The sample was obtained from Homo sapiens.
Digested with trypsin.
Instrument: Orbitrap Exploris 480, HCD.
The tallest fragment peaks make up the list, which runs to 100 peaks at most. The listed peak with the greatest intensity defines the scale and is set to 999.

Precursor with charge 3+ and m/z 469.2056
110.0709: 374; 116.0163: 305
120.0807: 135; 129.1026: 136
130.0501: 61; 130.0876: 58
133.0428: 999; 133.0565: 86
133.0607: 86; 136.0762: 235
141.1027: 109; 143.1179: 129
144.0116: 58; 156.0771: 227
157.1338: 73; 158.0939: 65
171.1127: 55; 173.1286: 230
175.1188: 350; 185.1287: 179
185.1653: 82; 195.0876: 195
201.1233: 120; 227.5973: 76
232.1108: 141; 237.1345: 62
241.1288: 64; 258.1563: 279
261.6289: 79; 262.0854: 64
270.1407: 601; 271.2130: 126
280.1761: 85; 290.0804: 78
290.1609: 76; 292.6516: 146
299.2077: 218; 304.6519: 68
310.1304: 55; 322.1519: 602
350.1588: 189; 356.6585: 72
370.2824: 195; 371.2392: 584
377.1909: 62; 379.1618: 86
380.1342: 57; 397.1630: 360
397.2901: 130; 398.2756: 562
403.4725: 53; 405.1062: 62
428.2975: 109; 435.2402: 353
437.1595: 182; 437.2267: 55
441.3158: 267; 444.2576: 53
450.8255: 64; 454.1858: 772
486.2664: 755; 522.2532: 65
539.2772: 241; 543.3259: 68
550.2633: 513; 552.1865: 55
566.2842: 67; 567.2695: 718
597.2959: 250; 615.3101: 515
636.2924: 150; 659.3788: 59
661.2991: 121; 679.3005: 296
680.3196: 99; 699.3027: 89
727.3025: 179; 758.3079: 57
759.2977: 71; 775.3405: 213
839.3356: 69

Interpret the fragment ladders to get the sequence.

Neutral mass 1404.595 Da (precursor m/z 469.2056, 3+).

Take water plus a proton (19.018) as the start and read the y series from the C-terminus:
y1 175.1188: +156.1010 = R
y2 322.1519: +147.0331 = M(+15.99)
y3 435.2402: +113.0883 = L/I
y4 550.2633: +115.0231 = D
y5 679.3005: +129.0372 = E
y6 839.3356: +160.0351 = C(+57.02)
From the final y ion to the full peptide (MH+): 566.27 = residues not identified by this step

We read the b series from the N-terminus, starting from a proton (1.007):
b? 397.1630: +396.1557 = residues not identified by this step
b? 454.1858: +57.0228 = G
b? 567.2695: +113.0837 = L/I
b? 727.3025: +160.0330 = C(+57.02)

These singly charged ions give only part of the sequence: (396.1557 Da)GLC(cam)EDLM(ox)R. L stands for leucine or isoleucine, which have the same mass.

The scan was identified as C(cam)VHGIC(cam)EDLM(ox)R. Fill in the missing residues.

C(cam)VH weighs 396.158, for the gap of 396.1557.
Peptide mass: 1404.595 Da (calculated).

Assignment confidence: very high
Labelled peaks: 110.0709 immonium H; 133.0428 a1; 158.0939 y1-NH3; 175.1188 y1; 227.5973 b4²⁺; 232.1108 a2; 258.1563 y2-CH4SO; 322.1519 y2; 371.2392 y3-CH4SO; 379.1618 b3-H2O; 397.1630 b3; 405.1062 int. C(cam)ED; 435.2402 y3; 454.1858 b4; 486.2664 y4-CH4SO; 539.2772 a5; 550.2633 y4; 567.2695 b5; 615.3101 y5-CH4SO; 661.2991 y5-H2O; 679.3005 y5; 699.3027 a6; 727.3025 b6; 775.3405 y6-CH4SO; 839.3356 y6